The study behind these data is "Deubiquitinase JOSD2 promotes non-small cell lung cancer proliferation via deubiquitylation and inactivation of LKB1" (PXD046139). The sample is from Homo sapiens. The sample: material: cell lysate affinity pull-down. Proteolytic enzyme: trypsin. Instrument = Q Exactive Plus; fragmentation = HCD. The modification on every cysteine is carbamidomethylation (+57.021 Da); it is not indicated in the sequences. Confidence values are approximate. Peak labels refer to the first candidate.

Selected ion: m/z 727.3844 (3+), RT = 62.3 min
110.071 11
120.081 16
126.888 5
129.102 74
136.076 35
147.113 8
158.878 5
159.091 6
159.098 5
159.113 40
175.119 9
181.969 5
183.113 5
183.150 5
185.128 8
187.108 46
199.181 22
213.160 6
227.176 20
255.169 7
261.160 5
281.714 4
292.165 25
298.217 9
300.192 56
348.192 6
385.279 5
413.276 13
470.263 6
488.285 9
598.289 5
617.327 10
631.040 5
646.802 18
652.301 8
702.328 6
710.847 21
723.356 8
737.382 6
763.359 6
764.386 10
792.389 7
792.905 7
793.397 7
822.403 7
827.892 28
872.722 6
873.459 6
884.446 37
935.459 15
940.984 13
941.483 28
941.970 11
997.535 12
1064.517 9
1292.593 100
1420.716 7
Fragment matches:
175.119  y1 +R
488.285  y4 +EIA
617.327  y5 +E
764.386  y6 +F
935.459  y8 +GN
1064.517  y9 +E
1292.593  y11 +PM
646.802  y11++
1420.716  y12 +K
710.847  y12++
792.389  y13++ +Y
827.892  y14++ +A
884.446  y15++ +L
940.984  y16++ +L
997.535  y17++ +L
187.108  b2 +SV
300.192  b3 +L
413.276  b4 +L
470.263  y4-H2O
702.328  y12-NH3++
159.113  a2
385.279  a4
185.128  internal-LA
199.181  internal-LL-CO
213.160  internal-VL
227.176  internal-LL
292.165  internal-YK
348.192  internal-LAY
120.081  Imm-F
136.076  Imm-Y
941.483  y16++ isotope
Rank 1: SVLLLAYKPMEGNFEEIAR (prob. 0.99)
Modifications: none
Formula: C99H158N24O29S
Theoretical neutral mass: 2179.1347 Da
Precursor error: -1.5 ppm
Matched intensity: 73%
Cleavages seen: 13 of 18
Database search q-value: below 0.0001
Protein match: DNA damage-binding protein 1 (DDB1, Q16531)
Species: Homo sapiens
Measured neutral mass: 2179.131 Da
Residues whose order the peaks leave open: S1-V2, P9-M10, G12-N13, E16-A18